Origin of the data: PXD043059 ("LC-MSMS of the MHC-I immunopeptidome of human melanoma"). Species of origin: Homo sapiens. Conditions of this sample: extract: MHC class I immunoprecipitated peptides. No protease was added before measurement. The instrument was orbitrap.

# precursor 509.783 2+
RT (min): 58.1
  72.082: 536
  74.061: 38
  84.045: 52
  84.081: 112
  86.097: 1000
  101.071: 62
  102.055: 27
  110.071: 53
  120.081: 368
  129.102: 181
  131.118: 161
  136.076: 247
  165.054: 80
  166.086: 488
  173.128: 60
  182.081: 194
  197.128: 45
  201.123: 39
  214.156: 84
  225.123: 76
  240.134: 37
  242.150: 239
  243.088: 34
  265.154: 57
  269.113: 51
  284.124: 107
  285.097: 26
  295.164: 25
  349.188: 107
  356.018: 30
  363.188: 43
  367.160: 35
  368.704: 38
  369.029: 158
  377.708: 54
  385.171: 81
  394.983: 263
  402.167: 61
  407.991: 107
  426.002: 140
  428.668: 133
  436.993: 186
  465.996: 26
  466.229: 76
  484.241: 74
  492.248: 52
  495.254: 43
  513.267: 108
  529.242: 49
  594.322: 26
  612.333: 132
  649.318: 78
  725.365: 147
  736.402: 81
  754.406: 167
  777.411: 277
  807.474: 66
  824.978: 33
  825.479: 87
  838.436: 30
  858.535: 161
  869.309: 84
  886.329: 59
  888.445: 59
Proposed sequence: LQKPGETVF [confident]
Explained intensity: 54% | Bonds covered: 4 of 8 | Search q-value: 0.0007 | Protein: Bifunctional arginine demethylase and lysyl-hydroxylase JMJD6 (JMJD6, Q6NYC1) | Observed mass: 1017.551 Da
Peaks accounted for:
  72.082: 536 Imm-V
  74.061: 38 Imm-T
  84.045: 52 Imm-E-H2O
  84.081: 112 Imm-K-NH3
  86.097: 1000 Imm-L/I
  101.071: 62 Imm-Q
  102.055: 27 Imm-E
  110.071: 53 ?
  120.081: 368 Imm-F
  129.102: 181 ?
  131.118: 161 ?
  136.076: 247 ?
  165.054: 80 ?
  166.086: 488 y1
  173.128: 60 internal-TV-CO
  182.081: 194 ?
  197.128: 45 ?
  201.123: 39 internal-TV
  214.156: 84 a2
  225.123: 76 b2-NH3
  240.134: 37 ?
  242.150: 239 b2
  243.088: 34 ?
  265.154: 57 y2
  269.113: 51 ?
  284.124: 107 internal-PGE
  285.097: 26 ?
  295.164: 25 ?
  349.188: 107 ?
  356.018: 30 ?
  363.188: 43 ?
  367.160: 35 ?
  368.704: 38 b7-H2O++
  369.029: 158 ?
  377.708: 54 b7++
  385.171: 81 internal-PGET
  394.983: 263 ?
  402.167: 61 ?
  407.991: 107 ?
  426.002: 140 ?
  428.668: 133 ?
  436.993: 186 ?
  465.996: 26 ?
  466.229: 76 ?
  484.241: 74 internal-PGETV
  492.248: 52 ?
  495.254: 43 ?
  513.267: 108 ?
  529.242: 49 ?
  594.322: 26 ?
  612.333: 132 ?
  649.318: 78 y6
  725.365: 147 ?
  736.402: 81 b7-H2O
  754.406: 167 b7
  777.411: 277 y7
  807.474: 66 ?
  824.978: 33 ?
  825.479: 87 ?
  838.436: 30 ?
  858.535: 161 ?
  869.309: 84 ?
  886.329: 59 ?
  888.445: 59 y8-NH3